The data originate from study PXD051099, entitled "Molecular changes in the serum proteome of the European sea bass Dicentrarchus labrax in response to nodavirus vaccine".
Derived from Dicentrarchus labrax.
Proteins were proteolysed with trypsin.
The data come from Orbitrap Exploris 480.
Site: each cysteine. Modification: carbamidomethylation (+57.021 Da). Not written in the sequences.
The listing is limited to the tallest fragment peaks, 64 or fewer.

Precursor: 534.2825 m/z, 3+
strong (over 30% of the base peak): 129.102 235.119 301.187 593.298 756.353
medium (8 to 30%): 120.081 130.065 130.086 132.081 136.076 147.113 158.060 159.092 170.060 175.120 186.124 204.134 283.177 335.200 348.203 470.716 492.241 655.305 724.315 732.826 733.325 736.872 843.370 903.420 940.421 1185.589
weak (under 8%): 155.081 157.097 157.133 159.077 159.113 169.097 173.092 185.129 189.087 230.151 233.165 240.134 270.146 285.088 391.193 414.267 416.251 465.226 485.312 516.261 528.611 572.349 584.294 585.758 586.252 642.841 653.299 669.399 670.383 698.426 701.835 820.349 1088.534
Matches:
  KTSVPGKFTYTSER [0.99]
Modifications: none
Chemical formula: C71H113N19O23
Calculated monoisotopic mass: 1599.8257 Da
Precursor error: -0.0 ppm
Bonds covered: 12 of 13
Protein match: Zgc:153704 (A0A8P4GUE9)
Taxon: Dicentrarchus labrax
Neutral mass: 1599.826 Da
Residues the ladder does not order: S12-E13
Identified fragments: 120.081 is F immonium; 136.076 is Y immonium; 159.092 is b3^2; 175.120 is y1; 230.151 is b2; 283.177 is int PGK; 391.193 is y3; 416.251 is b4; 492.241 is y4; 516.261 is y8^2; 528.611 is prec-NH3^3; 584.294 is y10-H2O^2; 593.298 is y10^2; 655.305 is y5; 698.426 is b7; 736.872 is y13^2; 756.353 is y6; 903.420 is y7; 1088.534 is y9; 1185.589 is y10